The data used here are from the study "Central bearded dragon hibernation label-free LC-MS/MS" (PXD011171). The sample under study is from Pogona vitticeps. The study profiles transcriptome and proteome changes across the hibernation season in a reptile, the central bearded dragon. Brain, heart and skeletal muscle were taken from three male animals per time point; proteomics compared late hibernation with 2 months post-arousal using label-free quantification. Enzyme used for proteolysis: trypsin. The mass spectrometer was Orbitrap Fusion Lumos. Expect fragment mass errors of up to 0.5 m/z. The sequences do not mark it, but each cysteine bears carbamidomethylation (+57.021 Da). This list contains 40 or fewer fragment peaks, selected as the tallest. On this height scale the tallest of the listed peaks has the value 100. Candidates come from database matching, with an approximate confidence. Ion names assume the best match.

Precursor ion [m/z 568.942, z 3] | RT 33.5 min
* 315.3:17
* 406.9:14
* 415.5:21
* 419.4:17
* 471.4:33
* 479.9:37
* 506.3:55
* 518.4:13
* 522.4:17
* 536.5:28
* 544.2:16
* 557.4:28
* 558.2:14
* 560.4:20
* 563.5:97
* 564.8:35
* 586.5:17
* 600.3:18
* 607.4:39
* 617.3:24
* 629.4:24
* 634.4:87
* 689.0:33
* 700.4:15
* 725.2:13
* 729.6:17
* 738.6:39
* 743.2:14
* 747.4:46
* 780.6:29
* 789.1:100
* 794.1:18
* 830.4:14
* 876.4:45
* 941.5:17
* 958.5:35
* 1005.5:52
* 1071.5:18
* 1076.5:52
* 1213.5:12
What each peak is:
- y4, 506.3
- y5 +Q, 634.4
- y6 +I, 747.4
- y7 +E, 876.4
- y8 +E, 1005.5
- y9 +A, 1076.5
- y10 +H, 1213.5
- y10(2+), 607.4
- y11(2+) +Y, 689.0
- y12(2+) +V, 738.6
- y13(2+) +T, 789.1
- b5, 629.4
- b5(2+), 315.3
- b6 +A, 700.4
- b7(2+) +E, 415.5
- b8 +E, 958.5
- b8(2+), 479.9
- b9 +I, 1071.5
- b9(2+), 536.5
- b10(2+) +Q, 600.3
- y5-17, 617.3
- b8-17, 941.5
Peptide candidates: {"KTVYHAEEIQCNGR": "99%"}
Formula: C71H113N23O24S; Monoisotopic mass: 1703.8050 Da; Matched intensity: 66%; Bond coverage: 10 of 13; Protein match: Cysteine and glycine-rich protein 3 (CSRP3, A0A6J0SQ70); Protein positions: 15-28; Taxon: Pogona vitticeps; Termini: one end was not made by the enzyme; Residues the ladder does not order: C11-R14